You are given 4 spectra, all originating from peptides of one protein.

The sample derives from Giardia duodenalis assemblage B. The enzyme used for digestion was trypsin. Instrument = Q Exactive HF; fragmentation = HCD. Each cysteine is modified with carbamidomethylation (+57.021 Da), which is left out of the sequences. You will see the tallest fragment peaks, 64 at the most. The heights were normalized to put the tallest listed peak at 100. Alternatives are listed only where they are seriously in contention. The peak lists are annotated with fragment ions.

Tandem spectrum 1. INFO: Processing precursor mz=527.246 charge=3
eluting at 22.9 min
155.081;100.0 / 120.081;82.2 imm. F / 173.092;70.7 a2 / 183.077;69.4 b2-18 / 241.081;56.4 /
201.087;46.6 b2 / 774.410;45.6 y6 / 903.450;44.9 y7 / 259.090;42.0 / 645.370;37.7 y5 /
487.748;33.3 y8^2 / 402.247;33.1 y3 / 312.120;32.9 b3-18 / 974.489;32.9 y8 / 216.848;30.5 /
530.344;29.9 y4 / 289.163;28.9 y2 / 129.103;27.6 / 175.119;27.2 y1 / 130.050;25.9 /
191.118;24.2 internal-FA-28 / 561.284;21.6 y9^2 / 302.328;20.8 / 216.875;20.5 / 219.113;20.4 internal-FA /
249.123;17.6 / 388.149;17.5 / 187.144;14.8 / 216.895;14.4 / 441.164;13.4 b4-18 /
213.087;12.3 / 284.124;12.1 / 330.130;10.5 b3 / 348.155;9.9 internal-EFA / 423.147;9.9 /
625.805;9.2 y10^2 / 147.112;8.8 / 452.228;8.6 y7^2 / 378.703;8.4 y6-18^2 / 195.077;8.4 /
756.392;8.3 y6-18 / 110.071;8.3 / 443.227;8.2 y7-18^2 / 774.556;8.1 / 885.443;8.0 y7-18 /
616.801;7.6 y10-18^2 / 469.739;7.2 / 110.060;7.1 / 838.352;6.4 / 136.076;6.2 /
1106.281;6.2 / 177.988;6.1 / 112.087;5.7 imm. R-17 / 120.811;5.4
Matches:
1. EAEEFAEEDKINR (99%)

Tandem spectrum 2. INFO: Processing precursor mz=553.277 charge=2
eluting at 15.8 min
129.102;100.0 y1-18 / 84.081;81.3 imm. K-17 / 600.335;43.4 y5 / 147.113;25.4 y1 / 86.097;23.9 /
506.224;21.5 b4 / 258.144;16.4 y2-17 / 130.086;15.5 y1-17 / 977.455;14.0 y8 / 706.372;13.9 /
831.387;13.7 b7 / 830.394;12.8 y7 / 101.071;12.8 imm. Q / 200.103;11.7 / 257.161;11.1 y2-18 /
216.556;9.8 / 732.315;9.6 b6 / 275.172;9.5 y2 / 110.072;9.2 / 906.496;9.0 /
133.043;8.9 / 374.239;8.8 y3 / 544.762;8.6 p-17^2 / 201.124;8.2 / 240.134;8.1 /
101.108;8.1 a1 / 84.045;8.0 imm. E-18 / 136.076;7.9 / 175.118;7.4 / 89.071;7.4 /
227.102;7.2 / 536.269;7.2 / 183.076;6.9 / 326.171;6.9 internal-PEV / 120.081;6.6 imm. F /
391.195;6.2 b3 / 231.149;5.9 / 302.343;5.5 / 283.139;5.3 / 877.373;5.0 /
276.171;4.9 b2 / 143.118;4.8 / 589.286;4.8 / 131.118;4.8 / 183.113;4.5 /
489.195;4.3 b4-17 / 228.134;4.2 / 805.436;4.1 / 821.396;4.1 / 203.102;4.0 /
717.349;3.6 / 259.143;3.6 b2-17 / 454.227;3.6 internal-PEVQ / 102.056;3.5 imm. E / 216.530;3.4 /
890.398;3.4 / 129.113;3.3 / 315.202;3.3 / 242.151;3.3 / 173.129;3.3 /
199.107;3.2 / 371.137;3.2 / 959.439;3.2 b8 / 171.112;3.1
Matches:
1. KFDDPEVQK (99%)

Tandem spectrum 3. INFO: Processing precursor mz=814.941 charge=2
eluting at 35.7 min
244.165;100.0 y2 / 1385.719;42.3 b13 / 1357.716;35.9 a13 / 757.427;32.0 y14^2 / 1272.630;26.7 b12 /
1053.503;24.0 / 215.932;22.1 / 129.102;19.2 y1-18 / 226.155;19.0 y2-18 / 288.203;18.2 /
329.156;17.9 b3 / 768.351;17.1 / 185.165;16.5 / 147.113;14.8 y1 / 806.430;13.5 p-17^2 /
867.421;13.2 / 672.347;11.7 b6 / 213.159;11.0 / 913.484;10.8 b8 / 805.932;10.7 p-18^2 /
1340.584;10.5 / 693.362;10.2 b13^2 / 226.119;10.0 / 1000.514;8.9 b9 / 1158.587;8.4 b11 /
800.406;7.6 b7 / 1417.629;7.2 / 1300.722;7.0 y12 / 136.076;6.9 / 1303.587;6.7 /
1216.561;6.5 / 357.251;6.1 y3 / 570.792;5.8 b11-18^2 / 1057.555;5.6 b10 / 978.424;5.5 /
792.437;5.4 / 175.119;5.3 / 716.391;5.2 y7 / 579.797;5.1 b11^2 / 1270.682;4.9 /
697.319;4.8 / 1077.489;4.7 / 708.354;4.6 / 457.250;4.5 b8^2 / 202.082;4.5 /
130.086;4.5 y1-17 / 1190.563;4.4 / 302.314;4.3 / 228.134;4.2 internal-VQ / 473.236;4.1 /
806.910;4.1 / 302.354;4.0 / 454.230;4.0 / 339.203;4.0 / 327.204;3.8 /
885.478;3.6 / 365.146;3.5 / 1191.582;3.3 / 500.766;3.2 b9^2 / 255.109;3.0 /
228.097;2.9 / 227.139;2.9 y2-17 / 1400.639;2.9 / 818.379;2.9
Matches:
1. DGRPFVQLSGTNLPK (99%)
Another precursor seems to contribute: VLNSYWVAQDGSYK (2+, m/z 815.40): b2 213.159, b3 327.204, y4 454.230, y6 697.319, y7 768.351, y8 867.421, y9 1053.503, y10 1216.561, y11 1303.587, y12 1417.629

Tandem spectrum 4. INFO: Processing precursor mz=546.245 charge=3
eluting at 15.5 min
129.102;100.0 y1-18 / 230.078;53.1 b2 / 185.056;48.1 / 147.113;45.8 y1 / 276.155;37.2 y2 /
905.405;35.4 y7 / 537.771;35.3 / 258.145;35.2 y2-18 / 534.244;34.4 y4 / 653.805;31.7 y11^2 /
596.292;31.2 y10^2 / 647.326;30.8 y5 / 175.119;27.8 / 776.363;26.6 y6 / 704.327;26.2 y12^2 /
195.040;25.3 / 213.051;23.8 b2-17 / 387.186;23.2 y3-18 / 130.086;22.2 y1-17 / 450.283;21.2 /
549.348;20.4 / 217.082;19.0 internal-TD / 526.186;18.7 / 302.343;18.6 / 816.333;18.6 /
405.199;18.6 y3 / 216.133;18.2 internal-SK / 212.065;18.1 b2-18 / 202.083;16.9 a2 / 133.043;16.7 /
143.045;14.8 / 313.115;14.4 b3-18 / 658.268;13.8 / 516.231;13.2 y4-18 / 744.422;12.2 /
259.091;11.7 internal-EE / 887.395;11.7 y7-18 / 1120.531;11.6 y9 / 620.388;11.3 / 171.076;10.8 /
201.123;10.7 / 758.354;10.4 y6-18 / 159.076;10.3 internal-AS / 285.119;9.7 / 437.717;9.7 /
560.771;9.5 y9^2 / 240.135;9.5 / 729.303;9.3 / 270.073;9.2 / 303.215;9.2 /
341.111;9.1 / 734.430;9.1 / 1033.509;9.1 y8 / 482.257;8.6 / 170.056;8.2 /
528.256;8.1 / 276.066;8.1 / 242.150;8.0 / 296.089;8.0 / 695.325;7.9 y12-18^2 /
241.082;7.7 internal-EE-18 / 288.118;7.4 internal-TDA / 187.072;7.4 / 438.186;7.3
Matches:
1. DNTDASKEEIEEEK (99%)
Another precursor seems to contribute: EGGDNAVFKR (2+, m/z 546.77): y1 175.119, b2 187.072, y2 303.215, y3 450.283, y4 549.348, y5 620.388, y6 734.430

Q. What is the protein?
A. Bip/Heat shock protein 70 / Zinc finger/ C3HC4 type (QR46_0237, A0A132P0C8).

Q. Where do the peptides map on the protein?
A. KFDDPEVQK (103-111), DGRPFVQLSGTNLPK (124-138), EAEEFAEEDKINR (564-576), DNTDASKEEIEEEK (629-642).

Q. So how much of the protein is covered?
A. Covered: 51 of 678 residues = 8%.